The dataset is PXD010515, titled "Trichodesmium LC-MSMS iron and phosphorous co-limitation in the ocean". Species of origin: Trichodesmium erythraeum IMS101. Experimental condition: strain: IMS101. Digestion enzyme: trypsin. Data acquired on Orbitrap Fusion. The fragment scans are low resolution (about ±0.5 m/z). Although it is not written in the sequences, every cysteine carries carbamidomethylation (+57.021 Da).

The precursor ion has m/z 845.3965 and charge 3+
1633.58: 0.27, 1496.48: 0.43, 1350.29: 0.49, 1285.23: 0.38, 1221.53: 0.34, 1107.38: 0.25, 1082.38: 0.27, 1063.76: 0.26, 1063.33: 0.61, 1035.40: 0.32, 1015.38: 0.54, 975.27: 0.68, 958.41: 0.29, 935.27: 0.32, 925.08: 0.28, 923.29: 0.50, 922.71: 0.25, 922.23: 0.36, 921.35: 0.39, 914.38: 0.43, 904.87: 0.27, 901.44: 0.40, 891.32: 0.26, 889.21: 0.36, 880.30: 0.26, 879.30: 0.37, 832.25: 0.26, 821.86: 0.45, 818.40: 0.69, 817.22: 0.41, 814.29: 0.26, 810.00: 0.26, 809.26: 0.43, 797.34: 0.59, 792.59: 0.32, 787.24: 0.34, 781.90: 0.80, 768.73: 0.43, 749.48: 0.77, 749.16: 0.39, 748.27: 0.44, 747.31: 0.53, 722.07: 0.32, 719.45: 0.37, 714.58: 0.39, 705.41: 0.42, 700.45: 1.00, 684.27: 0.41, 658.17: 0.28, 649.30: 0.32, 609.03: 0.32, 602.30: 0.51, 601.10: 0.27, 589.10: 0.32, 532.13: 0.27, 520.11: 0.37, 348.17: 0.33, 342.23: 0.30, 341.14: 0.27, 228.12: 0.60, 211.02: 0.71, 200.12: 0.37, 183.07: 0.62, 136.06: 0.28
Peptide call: LNYDGQPLHFQNTQMNITEDR (prob. 0.90)
Elemental formula: C108H164N32O37S | Bond coverage: 10 of 20 | Organism: Trichodesmium erythraeum | Stretches of unproven order: L1-N2, Y3-D4, P7-L8, F10-Q11, T13-M15, N16-I17, T18-R21
Annotation: 520.11 y4, 747.31 y6, 1107.38 y9, 1221.53 y10, 1496.48 y12, 1633.58 y13, 817.22 y13++, 922.71 y15++, 658.17 y16+++, 1015.38 y17++, 228.12 b2, 901.44 b8, 714.58 b12++, 1063.76 y18-H2O++, 200.12 a2, 136.06 Y immonium